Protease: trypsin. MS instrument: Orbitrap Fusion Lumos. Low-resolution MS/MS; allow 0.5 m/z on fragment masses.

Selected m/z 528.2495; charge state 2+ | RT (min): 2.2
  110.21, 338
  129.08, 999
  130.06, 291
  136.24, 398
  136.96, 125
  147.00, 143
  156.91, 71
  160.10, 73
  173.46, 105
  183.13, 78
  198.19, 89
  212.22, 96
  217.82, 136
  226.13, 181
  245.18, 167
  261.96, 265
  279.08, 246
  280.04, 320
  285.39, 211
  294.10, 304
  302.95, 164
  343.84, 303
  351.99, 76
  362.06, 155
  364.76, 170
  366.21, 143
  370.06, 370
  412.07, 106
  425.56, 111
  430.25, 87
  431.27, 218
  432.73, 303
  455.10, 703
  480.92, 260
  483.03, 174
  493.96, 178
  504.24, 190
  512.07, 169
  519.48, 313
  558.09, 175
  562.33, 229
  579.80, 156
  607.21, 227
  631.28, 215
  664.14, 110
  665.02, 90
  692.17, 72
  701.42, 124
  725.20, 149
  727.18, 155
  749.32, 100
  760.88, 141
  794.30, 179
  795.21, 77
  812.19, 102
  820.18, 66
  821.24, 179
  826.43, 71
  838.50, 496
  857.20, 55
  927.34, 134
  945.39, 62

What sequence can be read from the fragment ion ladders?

Neutral mass 1054.484 Da (precursor m/z 528.2495, 2+).

y series, C-terminal residue first, counted from water plus a proton (19.018):
y1 147.00: +127.98 = K/Q
y2 261.96: +114.96 = D
y4 562.33: +300.37 = a gap that fits H + Y, or N + W (order open)
y? 927.34: +365.01 = a stretch of undetermined residues
Step from the last y ion to MH+: 128.15 = K/Q

b series (read from the N-terminus; start 1.007, a proton):
b? 631.28: +630.27 = a stretch of undetermined residues
b? 794.30: +163.02 = Y
Delta mass, final b ion to full peptide (MH+ minus water): 243.18 = a gap that fits D + K/Q, or E + N, or G + W, or R + S (order open)

The complement of y 562.33 lies 137.11 from b 631.28: H

From these steps alone: (K/Q)<365.01>HYD(K/Q).

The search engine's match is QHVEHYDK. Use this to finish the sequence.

The gap of 365.01 is HVE, calculated 365.170.
Total: 1054.483 Da calculated, 1054.484 Da from the precursor.

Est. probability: 0.90
Marked peaks: 129.08 -> y1-H2O, 455.10 -> b7²⁺ or y7-H2O²⁺, 136.24 -> imm(Y), 110.21 -> imm(H), 519.48 -> precursor-H2O²⁺, 261.96 -> y2, 562.33 -> y4, 631.28 -> b5, 794.30 -> b6, 147.00 -> y1, 927.34 -> y7, 795.21 -> b6 13C